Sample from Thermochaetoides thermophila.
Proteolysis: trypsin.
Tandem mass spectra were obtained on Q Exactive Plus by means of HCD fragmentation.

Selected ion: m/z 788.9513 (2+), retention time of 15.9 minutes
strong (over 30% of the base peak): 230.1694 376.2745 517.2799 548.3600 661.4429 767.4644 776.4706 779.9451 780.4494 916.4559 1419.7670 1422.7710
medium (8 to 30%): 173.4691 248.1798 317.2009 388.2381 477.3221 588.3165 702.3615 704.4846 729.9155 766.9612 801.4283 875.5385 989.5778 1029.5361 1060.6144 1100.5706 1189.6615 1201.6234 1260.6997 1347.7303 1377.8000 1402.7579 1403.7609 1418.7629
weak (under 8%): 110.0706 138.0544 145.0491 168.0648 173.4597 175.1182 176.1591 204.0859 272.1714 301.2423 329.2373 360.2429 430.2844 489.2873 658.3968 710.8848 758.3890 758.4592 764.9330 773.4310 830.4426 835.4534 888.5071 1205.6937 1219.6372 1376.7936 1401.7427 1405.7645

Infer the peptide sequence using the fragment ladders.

Precursor m/z 788.9513, charge 2+, neutral mass 1575.888 Da.

Reading the y ions from the C-terminus, with water plus a proton (19.018) as the start:
y1 376.2745: +357.2567 = K(+229.16)
y2 477.3221: +101.0476 = T
y3 548.3600: +71.0379 = A
y4 661.4429: +113.0829 = L/I
y5 776.4706: +115.0277 = D
y6 875.5385: +99.0679 = V
y7 989.5778: +114.0393 = N
y8 1060.6144: +71.0366 = A
y9 1189.6615: +129.0471 = E
y10 1260.6997: +71.0382 = A
From the last y ion up to MH+: 316.20 = S with the terminal +229.16

With a proton (1.007) as the starting point, the b ladder from the N-terminus reads:
b1 317.2009: +316.1936 = S with the terminal +229.16
b2 388.2381: +71.0372 = A
b3 517.2799: +129.0418 = E
b4 588.3165: +71.0366 = A
b5 702.3615: +114.0450 = N
b6 801.4283: +99.0668 = V
b7 916.4559: +115.0276 = D
b8 1029.5361: +113.0802 = L/I
b9 1100.5706: +71.0345 = A
b10 1201.6234: +101.0528 = T
End of the b ladder to MH+ - H2O: 357.26 = K(+229.16)

The peptide that matches is (tmt)-SAEANVDIATK(tmt), with a calculated mass of 1575.887 Da. The masses do not tell L from I, so that choice is not read from the ladders.

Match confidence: 0.99
Ions assigned:
- y(1), 376.27
- y(2), 477.32
- y(3), 548.36
- y(4), 661.44
- y(5), 776.47
- y(6), 875.54
- y(7), 989.58
- y(8), 1060.61
- y(9), 1189.66
- y(10), 1260.70
- b(1), 317.20
- b(2), 388.24
- b(3), 517.28
- b(4), 588.32
- b(5), 702.36
- b(6), 801.43
- b(7), 916.46
- b(8), 1029.54
- b(9), 1100.57
- b(10), 1201.62
- y(5)-18, 758.46
- a(2), 360.24
- a(3), 489.29
- a(6), 773.43
- prec-18(2+), 779.95
- whole tag, 230.17